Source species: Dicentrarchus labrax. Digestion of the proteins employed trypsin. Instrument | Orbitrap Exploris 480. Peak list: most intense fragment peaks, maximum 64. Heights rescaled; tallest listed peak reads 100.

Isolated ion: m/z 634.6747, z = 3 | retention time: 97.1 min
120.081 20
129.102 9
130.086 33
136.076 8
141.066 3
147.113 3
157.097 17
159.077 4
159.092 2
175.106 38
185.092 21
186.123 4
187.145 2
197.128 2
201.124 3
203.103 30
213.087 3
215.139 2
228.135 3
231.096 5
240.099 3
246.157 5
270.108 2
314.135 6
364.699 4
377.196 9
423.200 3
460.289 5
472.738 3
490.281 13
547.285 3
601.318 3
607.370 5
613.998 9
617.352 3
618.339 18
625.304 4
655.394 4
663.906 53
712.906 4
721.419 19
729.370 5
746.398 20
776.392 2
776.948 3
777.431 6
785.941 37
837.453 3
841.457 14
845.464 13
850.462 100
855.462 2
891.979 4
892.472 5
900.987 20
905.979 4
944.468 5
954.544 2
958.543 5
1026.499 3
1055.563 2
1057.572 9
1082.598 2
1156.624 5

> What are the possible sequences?
TTEEDLRVLVQQLMAR - 99%

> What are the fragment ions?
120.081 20 n/a
129.102 9 n/a
130.086 33 n/a
136.076 8 n/a
141.066 3 n/a
147.113 3 n/a
157.097 17 n/a
159.077 4 n/a
159.092 2 n/a
175.106 38 a2
185.092 21 b2-H2O
186.123 4 n/a
187.145 2 n/a
197.128 2 n/a
201.124 3 n/a
203.103 30 b2
213.087 3 TE-H2O internal
215.139 2 n/a
228.135 3 VQ internal
231.096 5 TE internal
240.099 3 n/a
246.157 5 y2
270.108 2 n/a
314.135 6 b3-H2O
364.699 4 n/a
377.196 9 y3
423.200 3 b7^2
460.289 5 n/a
472.738 3 b8^2
490.281 13 y4
547.285 3 n/a
601.318 3 y5-NH3
607.370 5 n/a
613.998 9 n/a
617.352 3 n/a
618.339 18 y5
625.304 4 n/a
655.394 4 y11-NH3^2
663.906 53 y11^2
712.906 4 y12-NH3^2
721.419 19 y12^2
729.370 5 y6-NH3
746.398 20 y6
776.392 2 n/a
776.948 3 n/a
777.431 6 y13-NH3^2
785.941 37 y13^2
837.453 3 n/a
841.457 14 y14-H2O^2
845.464 13 y7
850.462 100 y14^2
855.462 2 n/a
891.979 4 y15-H2O^2
892.472 5 y15-NH3^2
900.987 20 y15^2
905.979 4 n/a
944.468 5 b8
954.544 2 n/a
958.543 5 y8
1026.499 3 n/a
1055.563 2 n/a
1057.572 9 n/a
1082.598 2 n/a
1156.624 5 b10

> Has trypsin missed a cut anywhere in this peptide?
Count: 1. Location: after R7.

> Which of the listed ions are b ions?
b2, b7, b8 and b10.

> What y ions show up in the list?
y2, y3, y4, y5, y6, y7, y8, y11, y12, y13, y14 and y15.